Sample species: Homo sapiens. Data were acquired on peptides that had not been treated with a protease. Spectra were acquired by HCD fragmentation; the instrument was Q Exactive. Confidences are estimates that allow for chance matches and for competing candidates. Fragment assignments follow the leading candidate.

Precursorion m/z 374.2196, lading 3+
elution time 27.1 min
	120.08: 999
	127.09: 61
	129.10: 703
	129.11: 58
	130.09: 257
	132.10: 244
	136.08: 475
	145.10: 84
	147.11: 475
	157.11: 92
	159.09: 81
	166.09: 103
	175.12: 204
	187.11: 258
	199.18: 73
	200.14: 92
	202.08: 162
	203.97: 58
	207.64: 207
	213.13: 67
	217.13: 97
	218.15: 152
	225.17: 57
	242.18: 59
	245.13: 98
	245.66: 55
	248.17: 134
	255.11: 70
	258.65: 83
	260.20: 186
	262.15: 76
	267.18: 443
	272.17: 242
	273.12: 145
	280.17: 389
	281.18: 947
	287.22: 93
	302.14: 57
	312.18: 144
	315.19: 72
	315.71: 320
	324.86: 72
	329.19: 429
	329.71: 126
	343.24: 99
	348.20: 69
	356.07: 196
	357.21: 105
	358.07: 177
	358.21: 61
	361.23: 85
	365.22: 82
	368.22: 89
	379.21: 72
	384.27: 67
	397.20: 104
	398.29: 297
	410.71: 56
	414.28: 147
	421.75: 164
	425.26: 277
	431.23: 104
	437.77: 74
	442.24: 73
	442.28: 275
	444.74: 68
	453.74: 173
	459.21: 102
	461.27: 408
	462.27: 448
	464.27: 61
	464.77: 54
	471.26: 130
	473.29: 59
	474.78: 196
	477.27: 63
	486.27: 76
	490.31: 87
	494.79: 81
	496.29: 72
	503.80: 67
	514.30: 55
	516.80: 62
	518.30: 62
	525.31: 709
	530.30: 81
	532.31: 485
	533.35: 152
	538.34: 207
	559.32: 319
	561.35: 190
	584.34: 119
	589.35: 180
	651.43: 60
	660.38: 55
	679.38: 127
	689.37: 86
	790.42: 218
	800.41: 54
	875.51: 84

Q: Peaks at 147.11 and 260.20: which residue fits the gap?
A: Here the gap is 113.09, a match for leucine or isoleucine (L/I) with its residue mass of 113.08.

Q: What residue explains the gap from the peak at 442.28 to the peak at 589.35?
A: The gap amounts to 147.07; the matching residue is phenylalanine (F) at residue mass 147.07.

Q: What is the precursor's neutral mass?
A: The calculation (m/z − 1.00728) × 3 returns 1119.637 Da.

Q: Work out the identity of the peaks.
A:
| m/z | ion |
|---|---|
| 120.08 | F immonium |
| 129.10 | y1-H2O |
| 130.09 | y1-NH3 |
| 145.10 | a2 |
| 147.11 | y1 |
| 242.18 | y2-H2O |
| 255.11 | int. ASN-H2O |
| 260.20 | y2 |
| 273.12 | int. ASN |
| 329.19 | b3 |
| 357.21 | y3-NH3 |
| 368.22 | precursor-H2O+++ |
| 414.28 | a4 |
| 431.23 | b8++ |
| 442.28 | b4 |
| 461.27 | y4 |
| 474.78 | y8++ |
| 514.30 | y5-H2O |
| 516.80 | y9-NH3++ |
| 518.30 | int. TRIF |
| 525.31 | y9++ |
| 532.31 | y5 |
| 561.35 | a5 |
| 589.35 | b5 |
| 660.38 | b6 |
| 679.38 | y6 |

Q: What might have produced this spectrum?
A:
* ATRIFASNLK [99%]
Likely co-fragmented peptide: DNKIIIIHR, charge 3, m/z 374.57; its peaks: y1 175.12, y2 312.18, y3 425.26, b4 471.26, y4 538.34, b5 584.34, y5 651.43